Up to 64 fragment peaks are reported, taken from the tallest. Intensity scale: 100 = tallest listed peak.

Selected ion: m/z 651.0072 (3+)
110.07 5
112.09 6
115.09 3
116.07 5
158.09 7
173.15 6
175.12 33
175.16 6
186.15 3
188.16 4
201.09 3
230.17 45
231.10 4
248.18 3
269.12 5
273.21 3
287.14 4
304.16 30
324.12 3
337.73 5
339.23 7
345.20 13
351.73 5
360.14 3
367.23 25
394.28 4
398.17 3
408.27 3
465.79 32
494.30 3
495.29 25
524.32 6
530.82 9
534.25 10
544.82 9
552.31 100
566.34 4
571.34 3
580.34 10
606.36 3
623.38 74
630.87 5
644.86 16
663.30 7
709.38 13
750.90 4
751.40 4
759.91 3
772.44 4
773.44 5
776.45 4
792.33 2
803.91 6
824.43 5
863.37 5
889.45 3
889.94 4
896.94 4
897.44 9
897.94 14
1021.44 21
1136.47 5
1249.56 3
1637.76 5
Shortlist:
1) [TMT6plex]-DK[TMT6plex]IDGTAEETEER | 99%
Elemental formula: C75[13C]8H137N19[15N]2O32
Calculated mass: 1949.9948 Da
Mass error: +2.6 ppm
Explained intensity: 45%
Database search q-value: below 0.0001
Source protein: Nuclear receptor corepressor 1 (NCOR1, O75376)
Position in protein: 552-564
Organism: Homo sapiens
Peaks accounted for: imm. R-17 at 112.09, y1-17 at 158.09, y1 at 175.12, tag ion at 230.17, y2-17 at 287.14, y2 at 304.16, b1 at 345.20, b2^2 at 351.73, int. EET at 360.14, b3^2 at 408.27, b4^2 at 465.79, b5^2 at 494.30, y4 at 534.25, b6^2 at 544.82, b7-18^2 at 571.34, b7^2 at 580.34, b8^2 at 644.86, y5 at 663.30, b9^2 at 709.38, b10-18^2 at 750.90, b10-18^2 13C at 751.40, b10^2 at 759.91, y6 at 792.33, y12^2 at 803.91, b11^2 at 824.43, y7 at 863.37, y9 at 1021.44, y10 at 1136.47, y11 at 1249.56

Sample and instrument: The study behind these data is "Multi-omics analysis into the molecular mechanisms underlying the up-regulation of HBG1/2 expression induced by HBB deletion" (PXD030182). Derived from Homo sapiens. Conditions of this sample: strain: HUDEP2; material: cells; mixed conditions: wild type and HBB knockout. Proteolysis was carried out with trypsin. Data were collected with HCD fragmentation on LTQ Orbitrap.